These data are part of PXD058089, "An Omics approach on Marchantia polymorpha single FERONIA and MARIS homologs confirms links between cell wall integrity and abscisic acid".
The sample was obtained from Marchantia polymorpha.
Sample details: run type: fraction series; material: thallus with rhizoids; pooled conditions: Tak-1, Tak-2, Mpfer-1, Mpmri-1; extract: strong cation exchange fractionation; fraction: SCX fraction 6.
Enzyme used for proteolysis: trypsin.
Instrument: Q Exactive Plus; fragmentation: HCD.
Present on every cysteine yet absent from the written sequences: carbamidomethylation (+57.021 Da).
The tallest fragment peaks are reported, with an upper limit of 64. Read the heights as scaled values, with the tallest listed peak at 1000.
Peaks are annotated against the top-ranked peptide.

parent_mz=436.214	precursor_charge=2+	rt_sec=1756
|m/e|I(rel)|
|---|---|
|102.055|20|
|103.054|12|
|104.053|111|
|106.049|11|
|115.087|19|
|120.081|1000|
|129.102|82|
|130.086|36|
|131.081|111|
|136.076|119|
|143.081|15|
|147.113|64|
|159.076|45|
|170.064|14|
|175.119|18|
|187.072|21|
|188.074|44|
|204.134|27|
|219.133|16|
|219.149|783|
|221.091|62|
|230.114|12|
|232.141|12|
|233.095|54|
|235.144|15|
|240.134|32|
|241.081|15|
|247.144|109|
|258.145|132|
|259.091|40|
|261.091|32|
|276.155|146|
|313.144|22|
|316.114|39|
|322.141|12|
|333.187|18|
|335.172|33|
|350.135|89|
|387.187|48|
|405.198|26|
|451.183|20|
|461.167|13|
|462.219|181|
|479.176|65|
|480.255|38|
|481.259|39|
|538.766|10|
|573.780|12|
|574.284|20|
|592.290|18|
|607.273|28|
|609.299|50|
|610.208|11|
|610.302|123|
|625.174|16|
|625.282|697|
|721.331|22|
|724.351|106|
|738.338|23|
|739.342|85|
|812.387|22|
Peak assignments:
147.11,y1
276.16,y2
405.20,y3
462.22,y4
625.28,y5
313.14,y5 2+
724.35,y6
247.14,b2
129.10,y1-H2O
130.09,y1-NH3
258.15,y2-H2O
387.19,y3-H2O
607.27,y5-H2O
219.15,a2
159.08,internal-GE-CO
187.07,internal-GE
221.09,internal-YG
241.08,internal-EE-H2O
259.09,internal-EE
316.11,internal-GEE
350.14,internal-YGE
479.18,internal-YGEE
102.06,E immonium
120.08,F immonium
136.08,Y immonium
Candidates:
1. FVYGEEK (prob. 0.99)
PTMs: none | Molecular formula: C41H58N8O13 | Monoisotopic mass: 870.4123 Da | Share of listed intensity explained: 78% | Source protein: Ricin B lectin domain-containing protein (AXG93_4079s1000, A0A176VUP4) | Location: 256-262 | Organism: Marchantia polymorpha | Neutral mass: 870.413 Da | Residues the ladder does not order: none